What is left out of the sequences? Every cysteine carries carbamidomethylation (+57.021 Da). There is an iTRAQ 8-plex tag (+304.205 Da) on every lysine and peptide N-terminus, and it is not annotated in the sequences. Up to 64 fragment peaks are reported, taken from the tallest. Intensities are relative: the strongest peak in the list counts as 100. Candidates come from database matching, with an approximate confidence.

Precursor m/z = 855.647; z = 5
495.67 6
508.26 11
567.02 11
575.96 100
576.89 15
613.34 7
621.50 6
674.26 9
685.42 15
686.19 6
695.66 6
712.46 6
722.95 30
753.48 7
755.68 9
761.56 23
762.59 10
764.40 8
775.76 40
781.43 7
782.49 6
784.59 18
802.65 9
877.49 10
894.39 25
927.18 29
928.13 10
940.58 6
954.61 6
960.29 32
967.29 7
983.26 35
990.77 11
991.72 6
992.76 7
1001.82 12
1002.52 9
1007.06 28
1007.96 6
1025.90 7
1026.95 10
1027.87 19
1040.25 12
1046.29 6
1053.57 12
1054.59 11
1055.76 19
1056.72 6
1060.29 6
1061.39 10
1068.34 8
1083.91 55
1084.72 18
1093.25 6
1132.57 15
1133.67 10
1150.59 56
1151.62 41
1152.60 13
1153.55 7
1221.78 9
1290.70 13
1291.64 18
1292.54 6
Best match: CLGELICTLNAAKLP(ox)ADTEVVCAPPTAYIDFAR
Probability: 0.35
Identified fragments:
575.96  y10++ or b7++
1150.59  y10 or b7
1083.91  b14++
775.76  b11++
784.59  y6
1132.57  b7-H2O or y10-H2O
1053.57  y9
990.77  b6
508.26  y4
877.49  b5
1221.78  y11
764.40  b4
991.72  b6 isotope
621.50  y5

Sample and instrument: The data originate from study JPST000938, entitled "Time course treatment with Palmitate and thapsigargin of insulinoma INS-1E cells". Sample source (organism): Rattus rattus. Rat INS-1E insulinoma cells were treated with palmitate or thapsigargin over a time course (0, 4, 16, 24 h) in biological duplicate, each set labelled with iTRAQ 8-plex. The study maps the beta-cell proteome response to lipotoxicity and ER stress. Conditions of this sample: material: INS-1E insulinoma cells; strain: INS-1E. The sample was digested using trypsin. Acquisition details: instrument LTQ Orbitrap Velos, fragmentation CID. MS2 resolution: low (0.5 m/z tolerance).